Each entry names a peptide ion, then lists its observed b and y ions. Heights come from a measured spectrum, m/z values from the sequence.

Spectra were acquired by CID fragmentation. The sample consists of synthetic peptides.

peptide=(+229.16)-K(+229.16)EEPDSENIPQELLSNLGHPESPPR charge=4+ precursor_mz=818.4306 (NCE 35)
(294.218, 2) [b1²⁺]
(358.739, 5) [b2²⁺]
(369.224, 4) [y3]
(410.209, 2) [y7²⁺]
(423.260, 9) [b3²⁺]
(438.720, 2) [y8²⁺]
(456.257, 9) [y4]
(471.787, 3) [b4²⁺]
(472.925, 1) [y13³⁺]
(495.262, 2) [y9²⁺]
(515.939, 1) [y14³⁺]
(529.300, 14) [b5²⁺]
(552.283, 2) [y10²⁺]
(558.625, 2) [y15³⁺]
(572.816, 4) [b6²⁺]
(585.299, 4) [y5]
(587.428, 10) [b1]
(590.976, 5) [y16³⁺]
(595.799, 8) [y11²⁺]
(628.671, 3) [y17³⁺]
(637.337, 8) [b7²⁺]
(652.341, 6) [y12²⁺]
(666.685, 3) [y18³⁺]
(682.352, 42) [y6]
(694.359, 42) [b8²⁺]
(708.883, 6) [y13²⁺]
(709.699, 6) [y19³⁺]
(716.471, 7) [b2]
(738.710, 7) [y20³⁺]
(750.901, 100) [b9²⁺]
(773.405, 12) [y14²⁺]
(777.052, 6) [y21³⁺]
(799.427, 15) [b10²⁺]
(809.403, 8) [y22³⁺]
(837.434, 3) [y15²⁺]
(845.513, 4) [b3]
(852.417, 3) [y23³⁺]
(863.457, 15) [b11²⁺]
(876.432, 23) [y8]
(885.960, 25) [y16²⁺]
(895.431, 9) [y24³⁺]
(896.141, 5) [b20³⁺]
(927.978, 10) [b12²⁺]
(939.155, 12) [b21³⁺]
(942.566, 9) [b4]
(968.166, 5) [b22³⁺]
(984.520, 20) [b13²⁺]
(989.516, 7) [y9]
(999.524, 10) [y18²⁺]
(1000.517, 5) [b23³⁺]
(1032.868, 4) [b24³⁺]
(1041.062, 8) [b14²⁺]
(1057.593, 5) [b5]
(1064.045, 2) [y19²⁺]
(1084.578, 4) [b15²⁺]
(1103.559, 7) [y10]
(1107.561, 9) [y20²⁺]
(1141.599, 8) [b16²⁺]
(1190.591, 9) [y11]
(1198.141, 4) [b17²⁺]
(1213.601, 5) [y22²⁺]
(1226.652, 12) [b18²⁺]
(1295.182, 2) [b19²⁺]
(1303.675, 3) [y12]
(1342.644, 1) [y24²⁺]
(1387.711, 1) [b8]
(1416.759, 1) [y13]
(1500.795, 5) [b9]

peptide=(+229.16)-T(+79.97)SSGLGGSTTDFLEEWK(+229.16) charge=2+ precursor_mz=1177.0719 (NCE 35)
(376.276, 18) [y1]
(411.184, 14) [b1]
(498.216, 2) [b2]
(562.355, 35) [y2]
(585.248, 4) [b3]
(642.270, 5) [b4]
(648.837, 1) [y8²⁺]
(691.398, 22) [y3]
(699.361, 2) [y9²⁺]
(755.354, 44) [b5]
(771.388, 8) [y11²⁺]
(799.899, 7) [y12²⁺]
(812.375, 9) [b6]
(820.440, 20) [y4]
(856.441, 3) [y13²⁺]
(869.397, 9) [b7]
(884.951, 1) [y14²⁺]
(928.467, 3) [y15²⁺]
(933.524, 22) [y5]
(956.429, 3) [b8]
(971.983, 7) [y16²⁺]
(1057.476, 3) [b9]
(1080.593, 100) [y6]
(1158.524, 58) [b10]
(1195.620, 14) [y7]
(1273.551, 29) [b11]
(1296.667, 17) [y8]
(1397.715, 11) [y9]
(1420.620, 4) [b12]
(1484.747, 11) [y10]
(1533.703, 10) [b13]
(1541.769, 17) [y11]
(1598.790, 31) [y12]
(1662.746, 9) [b14]
(1711.874, 8) [y13]
(1768.896, 12) [y14]
(1791.789, 8) [b15]
(1855.927, 9) [y15]
(1942.960, 29) [y16]
(1977.868, 6) [b16]

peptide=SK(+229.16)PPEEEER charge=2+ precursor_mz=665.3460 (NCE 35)
(304.162, 32) [y2]
(384.726, 1) [b5²⁺]
(433.204, 9) [y3]
(443.201, 2) [y7²⁺]
(445.297, 95) [b2]
(513.769, 9) [b7²⁺]
(542.350, 4) [b3]
(562.247, 26) [y4]
(578.290, 3) [b8²⁺]
(621.830, 1) [y8²⁺]
(639.403, 16) [b4]
(691.289, 6) [y5]
(768.445, 22) [b5]
(788.342, 4) [y6]
(885.395, 100) [y7]
(897.488, 8) [b6]
(1026.531, 45) [b7]
(1155.573, 14) [b8]

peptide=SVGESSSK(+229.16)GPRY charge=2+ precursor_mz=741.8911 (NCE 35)
(244.129, 3) [b3]
(338.182, 3) [y2]
(373.172, 2) [b4]
(435.235, 4) [y3]
(460.204, 3) [b5]
(468.777, 9) [y6²⁺]
(492.257, 17) [y4]
(496.267, 3) [b8²⁺]
(512.293, 15) [y7²⁺]
(524.777, 3) [b9²⁺]
(547.236, 6) [b6]
(555.809, 61) [y8²⁺]
(573.304, 2) [b10²⁺]
(620.330, 9) [y9²⁺]
(634.268, 12) [b7]
(648.841, 44) [y10²⁺]
(651.354, 100) [b11²⁺]
(698.375, 25) [y11²⁺]
(849.514, 5) [y5]
(936.546, 7) [y6]
(991.526, 17) [b8]
(1023.578, 6) [y7]
(1048.547, 9) [b9]
(1110.610, 12) [y8]
(1145.600, 1) [b10]
(1239.653, 2) [y9]
(1296.675, 10) [y10]

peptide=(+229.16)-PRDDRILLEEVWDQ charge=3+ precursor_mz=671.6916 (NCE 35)
(262.103, 7) [y2]
(299.679, 5) [b3²⁺]
(357.193, 7) [b4²⁺]
(435.243, 3) [b5²⁺]
(448.183, 5) [y3]
(547.251, 8) [y4]
(548.327, 3) [b7²⁺]
(598.351, 17) [b3]
(604.869, 12) [b8²⁺]
(650.848, 37) [y10²⁺]
(713.378, 3) [b4]
(733.912, 27) [b10²⁺]
(783.446, 83) [b11²⁺]
(805.336, 2) [y6]
(843.926, 3) [y13²⁺]
(869.479, 14) [b5]
(876.486, 76) [b12²⁺]
(918.420, 2) [y7]
(933.999, 100) [b13²⁺]

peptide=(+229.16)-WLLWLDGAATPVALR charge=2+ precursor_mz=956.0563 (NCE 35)
(359.240, 2) [y3]
(416.250, 18) [b1]
(428.256, 2) [y9²⁺]
(458.309, 4) [y4]
(485.769, 1) [y10²⁺]
(529.334, 73) [b2]
(555.361, 17) [y5]
(642.418, 100) [b3]
(656.409, 11) [y6]
(727.446, 18) [y7]
(798.483, 9) [y8]
(828.497, 29) [b4]
(855.505, 100) [y9]
(941.581, 18) [b5]
(970.532, 28) [y10]
(1056.608, 81) [b6]
(1083.616, 35) [y11]
(1113.629, 9) [b7]
(1184.667, 13) [b8]
(1255.704, 11) [b9]
(1269.695, 93) [y12]
(1356.751, 15) [b10]
(1382.779, 42) [y13]
(1495.863, 25) [y14]
(1552.873, 6) [b12]
(1736.994, 8) [b14]

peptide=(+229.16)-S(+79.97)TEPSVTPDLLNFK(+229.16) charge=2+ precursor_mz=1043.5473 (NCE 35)
(376.276, 42) [y1]
(397.169, 5) [b1]
(498.216, 2) [b2]
(523.344, 9) [y2]
(538.321, 5) [y7²⁺]
(627.259, 37) [b3]
(637.387, 14) [y3]
(638.379, 9) [y9²⁺]
(724.312, 5) [b4]
(730.422, 7) [y11²⁺]
(750.471, 16) [y4]
(794.943, 7) [y12²⁺]
(811.344, 7) [b5]
(845.467, 7) [y13²⁺]
(863.555, 53) [y5]
(910.412, 16) [b6]
(978.582, 23) [y6]
(1011.460, 100) [b7]
(1075.635, 67) [y7]
(1108.512, 5) [b8]
(1176.683, 60) [y8]
(1223.539, 21) [b9]
(1275.751, 14) [y9]
(1336.624, 5) [b10]
(1362.783, 7) [y10]
(1449.708, 5) [b11]
(1459.836, 91) [y11]
(1563.750, 7) [b12]
(1588.878, 5) [y12]
(1689.926, 7) [y13]
(1710.819, 9) [b13]

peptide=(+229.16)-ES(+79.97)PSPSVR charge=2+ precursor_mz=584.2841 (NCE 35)
(175.119, 3) [y1]
(274.187, 1) [y2]
(359.213, 7) [b1]
(458.272, 34) [y4]
(526.211, 53) [b2]
(545.304, 23) [y5]
(642.357, 100) [y6]
(710.296, 3) [b4]
(809.355, 3) [y7]
(894.381, 1) [b6]
(993.449, 3) [b7]

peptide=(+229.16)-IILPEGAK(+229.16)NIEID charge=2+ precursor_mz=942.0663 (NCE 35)
(343.254, 28) [b1]
(456.338, 54) [b2]
(569.422, 67) [b3]
(640.921, 7) [b8²⁺]
(657.859, 3) [y10²⁺]
(666.475, 2) [b4]
(697.942, 35) [b9²⁺]
(714.401, 3) [y11²⁺]
(754.484, 25) [b10²⁺]
(795.518, 15) [b5]
(819.006, 92) [b11²⁺]
(852.539, 4) [b6]
(875.548, 53) [b12²⁺]
(923.576, 7) [b7]
(960.556, 6) [y6]
(1031.593, 3) [y7]
(1088.615, 22) [y8]
(1217.657, 4) [y9]
(1280.834, 3) [b8]
(1314.710, 100) [y10]
(1427.794, 24) [y11]
(1540.878, 19) [y12]
(1637.004, 1) [b11]

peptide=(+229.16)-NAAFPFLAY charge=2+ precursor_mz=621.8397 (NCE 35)
(182.081, 2) [y1]
(253.118, 17) [y2]
(366.202, 12) [y3]
(486.287, 15) [b3]
(610.324, 66) [y5]
(633.356, 100) [b4]
(757.392, 10) [y6]
(877.477, 32) [b6]
(990.561, 32) [b7]
(1061.598, 7) [b8]

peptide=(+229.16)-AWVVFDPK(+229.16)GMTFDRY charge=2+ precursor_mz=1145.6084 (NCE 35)
(338.182, 2) [y2]
(487.287, 10) [b2]
(586.355, 14) [b3]
(672.353, 8) [y9²⁺]
(685.423, 13) [b4]
(832.492, 6) [b5]
(889.387, 3) [y7]
(947.519, 88) [b6]
(977.021, 2) [b13²⁺]
(995.508, 2) [y14²⁺]
(1055.071, 6) [b14²⁺]
(1343.698, 100) [y9]
(1401.829, 1) [b8]
(1458.851, 3) [b9]
(1605.793, 3) [y11]
(1704.862, 3) [y12]
(1803.930, 1) [y13]
(1953.034, 2) [b13]

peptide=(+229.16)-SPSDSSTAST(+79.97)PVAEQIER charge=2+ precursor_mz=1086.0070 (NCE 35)
(317.202, 3) [b1]
(414.255, 1) [b2]
(545.304, 5) [y4]
(561.763, 3) [y9²⁺]
(616.314, 30) [b4]
(674.347, 6) [y5]
(703.346, 2) [b5]
(745.384, 11) [y6]
(790.378, 3) [b6]
(844.452, 1) [y7]
(879.383, 1) [y16²⁺]
(891.426, 5) [b7]
(927.909, 4) [y17²⁺]
(941.505, 100) [y8]
(962.463, 8) [b8]
(1049.495, 6) [b9]
(1209.551, 3) [y10]
(1280.588, 3) [y11]
(1381.636, 2) [y12]
(1426.630, 3) [b12]
(1497.667, 2) [b13]
(1555.700, 11) [y14]
(1626.710, 2) [b14]
(1757.759, 2) [y16]
(1854.812, 5) [y17]
(1996.895, 1) [b17]

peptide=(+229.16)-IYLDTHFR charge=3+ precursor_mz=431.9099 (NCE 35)
(175.119, 4) [y1]
(230.127, 36) [y3²⁺]
(280.651, 100) [y4²⁺]
(322.187, 48) [y2]
(338.164, 9) [y5²⁺]
(343.254, 8) [b1]
(394.706, 5) [y6²⁺]
(459.246, 24) [y3]
(476.238, 2) [y7²⁺]
(486.771, 7) [b6²⁺]
(506.318, 30) [b2]
(560.294, 16) [y4]
(619.402, 13) [b3]
(675.321, 14) [y5]
(734.429, 75) [b4]
(835.476, 7) [b5]

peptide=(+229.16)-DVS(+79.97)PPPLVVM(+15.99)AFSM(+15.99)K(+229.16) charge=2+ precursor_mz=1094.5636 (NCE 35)
(345.197, 17) [b1]
(376.276, 26) [y1]
(444.266, 9) [b2]
(523.311, 5) [y2]
(537.780, 2) [y7²⁺]
(587.314, 4) [y8²⁺]
(610.343, 11) [y3]
(611.264, 11) [b3]
(643.856, 5) [y9²⁺]
(692.383, 6) [y10²⁺]
(708.317, 5) [b4]
(740.909, 4) [y11²⁺]
(757.412, 11) [y4]
(789.435, 12) [y12²⁺]
(805.369, 3) [b5]
(828.449, 10) [y5]
(872.934, 3) [y13²⁺]
(902.422, 7) [b6]
(922.469, 10) [y14²⁺]
(975.484, 20) [y6]
(1015.506, 24) [b7]
(1074.552, 29) [y7]
(1114.575, 7) [b8]
(1173.621, 8) [y8]
(1213.643, 11) [b9]
(1286.705, 6) [y9]
(1360.678, 4) [b10]
(1383.758, 7) [y10]
(1431.716, 3) [b11]
(1480.811, 9) [y11]
(1577.863, 74) [y12]
(1578.784, 100) [b12]
(1665.816, 1) [b13]
(1744.862, 2) [y13]
(1812.851, 3) [b14]
(1843.930, 3) [y14]